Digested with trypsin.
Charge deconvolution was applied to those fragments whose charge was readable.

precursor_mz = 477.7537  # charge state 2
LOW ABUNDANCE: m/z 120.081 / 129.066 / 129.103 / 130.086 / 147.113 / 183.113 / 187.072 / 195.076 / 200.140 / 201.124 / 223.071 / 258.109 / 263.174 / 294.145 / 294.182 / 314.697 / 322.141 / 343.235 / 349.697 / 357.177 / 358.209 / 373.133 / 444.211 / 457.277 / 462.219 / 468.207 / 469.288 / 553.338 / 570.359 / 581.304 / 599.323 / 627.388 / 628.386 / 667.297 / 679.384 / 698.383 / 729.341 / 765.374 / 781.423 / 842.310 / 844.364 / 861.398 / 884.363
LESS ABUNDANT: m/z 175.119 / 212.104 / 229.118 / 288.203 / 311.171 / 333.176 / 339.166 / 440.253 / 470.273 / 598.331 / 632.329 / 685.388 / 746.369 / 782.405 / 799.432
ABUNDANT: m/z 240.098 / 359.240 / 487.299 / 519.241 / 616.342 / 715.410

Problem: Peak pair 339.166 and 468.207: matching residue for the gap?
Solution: A difference of 129.041 is observed; it matches glutamate (E), residue mass 129.043.

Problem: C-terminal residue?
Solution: The residue is arginine (R).

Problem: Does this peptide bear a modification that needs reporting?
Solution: Yes; cyclisation to pyroglutamate on the N-terminus.

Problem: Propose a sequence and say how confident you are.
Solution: (pyro)-QQVEQALR
Estimated confidence: 99%

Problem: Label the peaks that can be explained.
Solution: 175.119 y1, 288.203 y2, 359.240 y3, 487.299 y4, 616.342 y5, 715.410 y6, 358.209 y6++, 240.098 b2, 339.166 b3, 468.207 b4, 469.288 y4-H2O, 470.273 y4-NH3, 598.331 y5-H2O, 698.383 y6-NH3, 349.697 y6-NH3++, 223.071 b2-NH3, 322.141 b3-NH3, 212.104 a2, 311.171 a3, 201.124 internal VE-CO, 229.118 internal VE, 258.109 internal EQ, 357.177 internal QVE

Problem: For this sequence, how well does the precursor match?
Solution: Using the theoretical m/z of 477.7538, one obtains an error of -0.2 ppm.

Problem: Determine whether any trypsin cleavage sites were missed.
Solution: None were missed.